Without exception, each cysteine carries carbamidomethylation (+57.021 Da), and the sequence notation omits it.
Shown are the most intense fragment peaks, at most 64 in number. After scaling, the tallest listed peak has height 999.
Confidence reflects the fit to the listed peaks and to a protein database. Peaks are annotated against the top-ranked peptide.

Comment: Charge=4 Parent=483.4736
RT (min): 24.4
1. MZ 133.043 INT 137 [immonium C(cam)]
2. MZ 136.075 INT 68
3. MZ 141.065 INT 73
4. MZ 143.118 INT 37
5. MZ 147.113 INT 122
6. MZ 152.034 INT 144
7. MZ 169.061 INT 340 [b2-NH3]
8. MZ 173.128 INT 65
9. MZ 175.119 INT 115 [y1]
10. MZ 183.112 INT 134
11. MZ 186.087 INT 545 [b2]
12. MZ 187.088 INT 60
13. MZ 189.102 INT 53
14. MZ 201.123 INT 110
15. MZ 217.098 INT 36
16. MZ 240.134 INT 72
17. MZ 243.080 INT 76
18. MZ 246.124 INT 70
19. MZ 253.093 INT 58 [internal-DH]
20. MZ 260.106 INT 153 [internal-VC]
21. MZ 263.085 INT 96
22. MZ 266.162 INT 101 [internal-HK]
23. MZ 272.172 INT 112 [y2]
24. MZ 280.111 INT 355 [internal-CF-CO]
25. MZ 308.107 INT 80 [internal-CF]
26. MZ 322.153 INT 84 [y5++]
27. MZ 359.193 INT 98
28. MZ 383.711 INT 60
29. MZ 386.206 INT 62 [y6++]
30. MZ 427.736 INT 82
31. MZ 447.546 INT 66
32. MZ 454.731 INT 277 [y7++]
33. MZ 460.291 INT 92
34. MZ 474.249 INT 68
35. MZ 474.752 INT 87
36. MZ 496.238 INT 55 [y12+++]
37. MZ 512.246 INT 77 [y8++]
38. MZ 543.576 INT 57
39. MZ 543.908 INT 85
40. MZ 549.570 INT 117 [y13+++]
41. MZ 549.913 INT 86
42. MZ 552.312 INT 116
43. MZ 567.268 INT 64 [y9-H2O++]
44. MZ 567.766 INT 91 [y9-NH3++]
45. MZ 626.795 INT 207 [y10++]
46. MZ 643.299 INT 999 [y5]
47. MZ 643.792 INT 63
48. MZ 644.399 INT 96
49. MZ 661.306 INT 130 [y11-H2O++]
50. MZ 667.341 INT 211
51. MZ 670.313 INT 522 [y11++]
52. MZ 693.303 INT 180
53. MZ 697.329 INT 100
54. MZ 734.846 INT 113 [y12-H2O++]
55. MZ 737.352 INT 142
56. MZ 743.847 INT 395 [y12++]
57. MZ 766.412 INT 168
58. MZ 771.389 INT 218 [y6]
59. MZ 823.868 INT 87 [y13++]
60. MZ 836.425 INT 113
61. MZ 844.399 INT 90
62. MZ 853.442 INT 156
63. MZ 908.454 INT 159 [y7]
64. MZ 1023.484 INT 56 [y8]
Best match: GQVCFSTQDHKPCNPR
Chance of being right: 99%
Modified residues: only the fixed ones
Theoretical neutral mass: 1929.8574 Da
Share of listed intensity explained: 62%
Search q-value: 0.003
Organism: Homo sapiens

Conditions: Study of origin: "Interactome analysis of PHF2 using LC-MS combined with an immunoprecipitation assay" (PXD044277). The biological source of the sample is Homo sapiens. Sample details: strain: HepG2; material: cells; genotype: overexpression of Flag/SBP-tagged PHF2; extract: anti-Flag affinity pull-down; treatment: bait: Flag/SBP-PHF2. Digested with trypsin. Instrument: Q Exactive, HCD.